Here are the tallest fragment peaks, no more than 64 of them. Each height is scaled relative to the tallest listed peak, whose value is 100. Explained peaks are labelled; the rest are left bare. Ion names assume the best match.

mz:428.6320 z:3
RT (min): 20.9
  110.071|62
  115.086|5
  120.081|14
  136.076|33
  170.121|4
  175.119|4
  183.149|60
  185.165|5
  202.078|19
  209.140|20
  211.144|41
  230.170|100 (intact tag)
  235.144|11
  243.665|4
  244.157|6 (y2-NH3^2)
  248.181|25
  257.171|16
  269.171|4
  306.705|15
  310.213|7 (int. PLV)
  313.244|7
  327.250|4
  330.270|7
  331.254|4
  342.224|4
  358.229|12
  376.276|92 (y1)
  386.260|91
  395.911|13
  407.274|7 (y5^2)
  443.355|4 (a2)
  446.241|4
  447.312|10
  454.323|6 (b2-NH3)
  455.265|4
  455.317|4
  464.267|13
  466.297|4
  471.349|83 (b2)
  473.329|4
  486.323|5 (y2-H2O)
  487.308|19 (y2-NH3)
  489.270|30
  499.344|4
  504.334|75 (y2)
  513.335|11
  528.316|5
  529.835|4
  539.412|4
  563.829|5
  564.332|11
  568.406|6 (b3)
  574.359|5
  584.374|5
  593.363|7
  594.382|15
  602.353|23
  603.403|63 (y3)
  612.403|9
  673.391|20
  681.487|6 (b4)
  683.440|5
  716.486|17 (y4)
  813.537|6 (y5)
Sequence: LK[+229.1629]PLVQK[+229.1629]
Match confidence: 98%
Modified residues: a TMT 6/10/11-plex tag on K2 and a TMT 6/10/11-plex tag on K7; Elemental formula: C55[13C]8H112N12[15N]2O13; Monoisotopic mass: 1282.8742 Da; Precursor error: -0.1 ppm; Explained intensity: 42%; Cleavages seen: 5 of 6; Neutral mass: 1282.874 Da; Residues whose order the peaks leave open: L1-K2

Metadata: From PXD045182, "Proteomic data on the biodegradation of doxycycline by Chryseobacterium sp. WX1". Species of origin: Chryseobacterium sp. P567. Conditions of this sample: strain: WX1; material: cells; time: 24 h; medium: doxycycline degradation medium. The protease used was trypsin. The mass spectrometer used was Orbitrap Exploris 480, with HCD as the fragmentation method.